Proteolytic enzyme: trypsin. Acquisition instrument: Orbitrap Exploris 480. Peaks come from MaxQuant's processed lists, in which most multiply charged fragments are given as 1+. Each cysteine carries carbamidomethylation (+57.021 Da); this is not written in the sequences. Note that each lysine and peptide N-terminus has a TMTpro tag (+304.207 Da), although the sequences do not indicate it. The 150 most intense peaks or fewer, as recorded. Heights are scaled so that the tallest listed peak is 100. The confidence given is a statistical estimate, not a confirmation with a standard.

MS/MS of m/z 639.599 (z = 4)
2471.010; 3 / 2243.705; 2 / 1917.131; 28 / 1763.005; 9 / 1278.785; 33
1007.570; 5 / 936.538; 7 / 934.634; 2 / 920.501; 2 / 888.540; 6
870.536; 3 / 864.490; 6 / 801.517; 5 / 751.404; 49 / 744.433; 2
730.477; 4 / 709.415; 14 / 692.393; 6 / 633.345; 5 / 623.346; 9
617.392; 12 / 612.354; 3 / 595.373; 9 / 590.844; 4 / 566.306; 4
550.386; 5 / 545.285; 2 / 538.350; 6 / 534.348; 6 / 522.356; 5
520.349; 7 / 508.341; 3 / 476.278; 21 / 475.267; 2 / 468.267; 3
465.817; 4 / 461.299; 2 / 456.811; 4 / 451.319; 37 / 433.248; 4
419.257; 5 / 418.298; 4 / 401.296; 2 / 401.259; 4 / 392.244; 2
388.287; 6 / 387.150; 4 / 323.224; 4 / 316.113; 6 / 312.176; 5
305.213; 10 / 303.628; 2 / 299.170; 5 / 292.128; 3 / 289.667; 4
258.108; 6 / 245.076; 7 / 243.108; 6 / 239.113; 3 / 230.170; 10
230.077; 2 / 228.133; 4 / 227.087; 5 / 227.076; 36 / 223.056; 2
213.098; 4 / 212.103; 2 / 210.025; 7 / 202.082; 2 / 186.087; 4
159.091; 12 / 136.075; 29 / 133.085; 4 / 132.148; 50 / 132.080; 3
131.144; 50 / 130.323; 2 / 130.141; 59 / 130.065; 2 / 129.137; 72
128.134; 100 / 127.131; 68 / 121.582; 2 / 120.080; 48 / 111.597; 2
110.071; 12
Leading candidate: NGFQLAADEINAAGGINGSK
Estimated confidence: secure, 99%
Theoretical neutral mass: 2554.3637 Da | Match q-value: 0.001
Peak annotations:
immonium F: 120.080
reporter: 127.131
reporter: 128.134
reporter: 129.137
reporter: 130.141
reporter: 131.144
reporter: 132.148
internal-AGG: 186.087
internal-GGI: 228.133
internal-AAD: 258.108
internal-INA: 299.170
cleaved tag: 305.213
internal-ADE: 316.113
internal-AADE: 387.150
b_1: 419.257
y_1: 451.319
b_2: 476.278
y_2: 538.350
y_3: 595.373
b_3: 623.346
y_4-NH3: 692.393
y_4: 709.415
b_4: 751.404
b_5: 864.490
y_7: 936.538
y_8: 1007.570